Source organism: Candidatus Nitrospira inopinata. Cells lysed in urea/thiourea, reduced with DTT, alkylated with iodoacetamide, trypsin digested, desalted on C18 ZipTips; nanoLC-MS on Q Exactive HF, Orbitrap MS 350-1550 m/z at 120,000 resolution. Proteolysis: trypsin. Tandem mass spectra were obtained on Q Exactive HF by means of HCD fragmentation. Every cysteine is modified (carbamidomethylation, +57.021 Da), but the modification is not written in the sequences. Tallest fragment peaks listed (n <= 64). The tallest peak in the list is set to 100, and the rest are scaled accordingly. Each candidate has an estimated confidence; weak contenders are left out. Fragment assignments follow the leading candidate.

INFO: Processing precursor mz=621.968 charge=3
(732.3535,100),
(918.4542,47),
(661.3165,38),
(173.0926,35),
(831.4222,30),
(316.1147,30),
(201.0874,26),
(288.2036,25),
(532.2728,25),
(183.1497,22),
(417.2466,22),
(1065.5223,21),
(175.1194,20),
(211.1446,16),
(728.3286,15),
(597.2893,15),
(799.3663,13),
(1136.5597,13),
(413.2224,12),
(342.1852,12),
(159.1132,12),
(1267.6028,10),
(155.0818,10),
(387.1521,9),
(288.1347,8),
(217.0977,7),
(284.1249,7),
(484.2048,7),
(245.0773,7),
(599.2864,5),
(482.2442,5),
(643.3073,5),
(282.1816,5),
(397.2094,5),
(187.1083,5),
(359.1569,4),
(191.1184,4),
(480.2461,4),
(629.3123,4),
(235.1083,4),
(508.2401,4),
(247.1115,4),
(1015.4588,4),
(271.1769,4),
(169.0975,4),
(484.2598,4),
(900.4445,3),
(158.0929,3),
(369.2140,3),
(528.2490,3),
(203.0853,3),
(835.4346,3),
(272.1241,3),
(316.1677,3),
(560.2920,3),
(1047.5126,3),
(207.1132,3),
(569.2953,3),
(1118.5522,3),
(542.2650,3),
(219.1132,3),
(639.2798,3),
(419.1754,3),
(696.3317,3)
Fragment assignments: 175.1194 is y1 +R; 288.2036 is y2 +L; 417.2466 is y3 +E; 532.2728 is y4 +D; 661.3165 is y5 +E; 732.3535 is y6 +A; 831.4222 is y7 +V; 918.4542 is y8 +S; 1065.5223 is y9 +F; 1136.5597 is y10 +A; 1267.6028 is y11 +M; 201.0874 is b2 +AE; 316.1147 is b3 +D; 387.1521 is b4 +A; 484.2048 is b5 +P; 597.2893 is b6 +I; 728.3286 is b7 +M; 799.3663 is b8 +A; 158.0929 is y1-NH3; 271.1769 is y2-NH3; 643.3073 is y5-H2O; 900.4445 is y8-H2O; 1047.5126 is y9-H2O; 1118.5522 is y10-H2O; 1015.4588 is b10-H2O; 173.0926 is a2; 359.1569 is a4; 569.2953 is a6; 159.1132 is int. SV-CO; 169.0975 is int. AP; 183.1497 is int. PI-CO; 187.1083 is int. SV; 191.1184 is int. AF-CO; 203.0853 is int. MA; 207.1132 is int. FS-CO; 211.1446 is int. PI; 217.0977 is int. FS-H2O; 219.1132 is int. AF; 235.1083 is int. FS; 245.0773 is int. ED; 282.1816 is int. API; 284.1249 is int. DAP; 316.1677 is int. IMA; 342.1852 is int. PIM; 397.2094 is int. DAPI; 413.2224 is int. APIM; 560.2920 is int. PIMAF
Candidates, best first: {"AEDAPIMAFSVAEDELR": "99%"}
Modified residues: none | Elemental formula: C80H126N20O29S | Calculated monoisotopic mass: 1862.8720 Da | Explained intensity: 90% | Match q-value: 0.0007 | Protein match: Urea ABC transporter, urea binding protein UrtA (urtA, A0A0S4KYR4) | Position in protein: 285-301 | Protein's organism: Candidatus Nitrospira | Measured neutral mass: 1862.882 Da | Order not fixed by the main ion series: A1-E2